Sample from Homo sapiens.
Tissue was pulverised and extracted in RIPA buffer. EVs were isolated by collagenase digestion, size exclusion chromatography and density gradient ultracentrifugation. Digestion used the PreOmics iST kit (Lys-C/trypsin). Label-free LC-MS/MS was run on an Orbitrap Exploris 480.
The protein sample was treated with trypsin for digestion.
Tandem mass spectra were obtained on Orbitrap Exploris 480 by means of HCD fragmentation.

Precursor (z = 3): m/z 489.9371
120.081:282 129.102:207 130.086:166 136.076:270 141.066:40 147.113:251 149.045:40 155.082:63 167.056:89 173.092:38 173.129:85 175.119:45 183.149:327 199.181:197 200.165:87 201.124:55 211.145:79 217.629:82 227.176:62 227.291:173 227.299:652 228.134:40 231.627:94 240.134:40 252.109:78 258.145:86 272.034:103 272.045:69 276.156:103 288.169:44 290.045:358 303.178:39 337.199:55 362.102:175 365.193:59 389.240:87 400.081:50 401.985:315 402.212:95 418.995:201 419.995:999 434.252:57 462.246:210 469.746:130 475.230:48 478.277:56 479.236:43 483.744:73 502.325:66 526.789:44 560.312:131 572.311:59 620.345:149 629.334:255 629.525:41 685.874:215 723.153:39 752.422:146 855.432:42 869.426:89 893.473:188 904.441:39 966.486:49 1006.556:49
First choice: PIGGHINNYLLEK
Est. probability: 99%
PTMs: none
Molecular formula: C67H106N18O19
Protein's organism: Homo sapiens
Observed mass: 1466.789 Da
Peptide ends: one end was not made by the enzyme
Fragment ions: 147.113 is y1 +K; 276.156 is y2 +E; 389.240 is y3 +L; 502.325 is y4 +L; 893.473 is y7 +NNY; 1006.556 is y8 +I; 572.311 is y9^2+ +H; 629.334 is y11^2+ +GG; 685.874 is y12^2+ +I; 211.145 is b2 +PI; 462.246 is b5 +GGH; 231.627 is b5^2+; 288.169 is b6^2+ +I; 402.212 is b8^2+ +NN; 966.486 is b9 +Y; 483.744 is b9^2+; 129.102 is y1-H2O; 130.086 is y1-NH3; 258.145 is y2-H2O; 475.230 is b9-NH3^2+; 183.149 is a2; 434.252 is a5; 228.134 is internal IGG; 252.109 is internal GGH; 365.193 is internal HIN; 479.236 is internal HINN; 136.076 is immonium Y